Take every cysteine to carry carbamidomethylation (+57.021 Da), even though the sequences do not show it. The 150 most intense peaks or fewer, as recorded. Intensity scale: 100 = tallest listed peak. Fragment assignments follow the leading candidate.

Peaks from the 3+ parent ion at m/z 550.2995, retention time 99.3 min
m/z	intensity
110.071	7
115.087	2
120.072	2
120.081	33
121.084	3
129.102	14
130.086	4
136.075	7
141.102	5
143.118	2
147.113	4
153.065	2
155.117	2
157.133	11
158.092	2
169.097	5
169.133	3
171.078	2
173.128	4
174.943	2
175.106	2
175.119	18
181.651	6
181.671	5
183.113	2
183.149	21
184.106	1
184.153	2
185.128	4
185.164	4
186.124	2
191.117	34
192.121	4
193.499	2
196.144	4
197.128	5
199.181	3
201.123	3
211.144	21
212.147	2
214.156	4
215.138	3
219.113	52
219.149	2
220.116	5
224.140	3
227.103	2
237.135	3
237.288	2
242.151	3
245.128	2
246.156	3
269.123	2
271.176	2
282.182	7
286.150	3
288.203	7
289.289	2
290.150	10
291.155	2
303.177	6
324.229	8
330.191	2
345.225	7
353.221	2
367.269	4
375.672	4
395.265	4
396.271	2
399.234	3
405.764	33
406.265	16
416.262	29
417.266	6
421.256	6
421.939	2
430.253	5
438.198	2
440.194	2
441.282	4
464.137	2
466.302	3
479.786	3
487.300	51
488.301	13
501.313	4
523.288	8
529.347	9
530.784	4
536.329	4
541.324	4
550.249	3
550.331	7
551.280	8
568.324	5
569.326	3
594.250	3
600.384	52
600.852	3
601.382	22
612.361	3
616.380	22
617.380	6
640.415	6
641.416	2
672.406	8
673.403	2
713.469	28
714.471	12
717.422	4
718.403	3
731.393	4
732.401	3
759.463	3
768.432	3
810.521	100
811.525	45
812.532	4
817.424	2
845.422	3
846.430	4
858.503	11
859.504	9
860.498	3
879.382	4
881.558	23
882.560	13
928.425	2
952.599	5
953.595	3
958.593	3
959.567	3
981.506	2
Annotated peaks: 110.071 is Imm-H; 120.081 is Imm-F; 121.084 is Imm-F iso1; 136.075 is Imm-Y; 157.133 is a2; 158.092 is y1-17; 175.119 is y1; 185.128 is b2; 286.150 is y2-17; 303.177 is y2; 399.234 is y3-17; 416.262 is y3; 417.266 is y3 iso1; 421.256 is b4; 529.347 is y4; 568.324 is b5; 569.326 is b5 iso1; 616.380 is y5; 617.380 is y5 iso1; 717.422 is y6; 731.393 is b6; 732.401 is b6 iso1; 845.422 is b7
Best match: AIVHFYNSTSILQR (99%)
PTMs: none; Chemical formula: C75H117N21O21; Matched intensity: 18%; Protein match: 2-isopropylmalate synthase (leuA, P9WQB3); Stretches of unproven order: A1-I2, V3-H4
Likely interfering peptide: FAAPLIAAGLR, charge 2, m/z 550.34; its peaks: 219.113 is b2; 288.203 is y2; 290.150 is b3; 345.225 is y3; 487.300 is y5; 600.384 is y6; 713.469 is y7; 810.521 is y8; 881.558 is y9; 952.599 is y10

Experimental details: In terms of species, the sample is from Mycobacterium tuberculosis H37Rv. Digestion of the proteins employed trypsin. Mass spectrometer: Orbitrap Eclipse.